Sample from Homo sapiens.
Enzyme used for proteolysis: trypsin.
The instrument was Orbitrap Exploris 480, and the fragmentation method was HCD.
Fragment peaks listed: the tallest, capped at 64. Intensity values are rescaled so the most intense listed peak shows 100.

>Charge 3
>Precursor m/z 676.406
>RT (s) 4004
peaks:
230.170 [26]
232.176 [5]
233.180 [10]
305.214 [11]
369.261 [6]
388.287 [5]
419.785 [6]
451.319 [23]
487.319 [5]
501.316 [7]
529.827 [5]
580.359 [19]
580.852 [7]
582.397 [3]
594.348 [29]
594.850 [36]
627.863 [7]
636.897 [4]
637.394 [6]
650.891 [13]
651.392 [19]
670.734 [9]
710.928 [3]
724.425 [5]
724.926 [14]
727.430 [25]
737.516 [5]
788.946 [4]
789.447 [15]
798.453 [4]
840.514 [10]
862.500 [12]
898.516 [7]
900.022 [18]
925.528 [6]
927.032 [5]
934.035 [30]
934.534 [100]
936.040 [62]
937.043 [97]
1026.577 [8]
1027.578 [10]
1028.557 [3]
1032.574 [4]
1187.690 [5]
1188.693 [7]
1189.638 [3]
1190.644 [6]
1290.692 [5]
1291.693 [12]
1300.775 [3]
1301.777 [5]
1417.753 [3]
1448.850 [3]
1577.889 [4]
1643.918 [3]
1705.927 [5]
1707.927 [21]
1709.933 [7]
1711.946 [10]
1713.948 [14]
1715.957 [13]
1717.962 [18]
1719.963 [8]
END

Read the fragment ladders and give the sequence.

Neutral precursor mass: 2026.196 Da, from m/z 676.406 at charge 3+.

y ions in order from the C-terminus, measured from water plus a proton (19.018):
y1 451.319: +432.301 = K(+304.21)
y2 580.359: +129.040 = E
y3 727.430: +147.071 = F
y4 840.514: +113.084 = L/I
y 1026.577: +186.063 = perhaps W, or A + D, or E + G (order unknown)
y 1189.638: +163.061 = Y
y 1290.692: +101.054 = T
Remainder from the last y ion to MH+: 736.51 = K(+304.21) with the terminal +304.21

b ladder, starting at 1.007 for a proton, read from the N-terminus:
b1 737.516: +736.509 = K(+304.21) with the terminal +304.21
b 1187.690: +450.174 = a stretch of undetermined residues
b 1300.775: +113.085 = L/I
MH+ less water exceeds the last b ion by 708.42, corresponding to a stretch of undetermined residues

Combined: [TMTpro]-K[TMTpro]TY[186.063 Da]LFEK[TMTpro]. These steps give only the mass of each gap. L stands for leucine or isoleucine, which have the same mass.

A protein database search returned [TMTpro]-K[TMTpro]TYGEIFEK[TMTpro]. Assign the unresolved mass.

The gap of 186.063 is GE, calculated 186.064.
Its calculated mass is 2026.192 Da, and the precursor gives 2026.196.

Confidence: very strong, 99%
Ions assigned:
451.319 y1
580.359 y2
727.430 y3
840.514 y4
1026.577 y6
1189.638 y7
1290.692 y8
737.516 b1
369.261 b1^2
419.785 b2^2
501.316 b3^2
529.827 b4^2
1187.690 b5
594.348 b5^2
1300.775 b6
650.891 b6^2
724.425 b7^2
788.946 b8^2
670.734 precursor-NH3^3
305.214 intact tag
594.850 b5^2 M+1
651.392 b6^2 M+1
1027.578 y6 M+1
1188.693 b5 M+1
1301.777 b6 M+1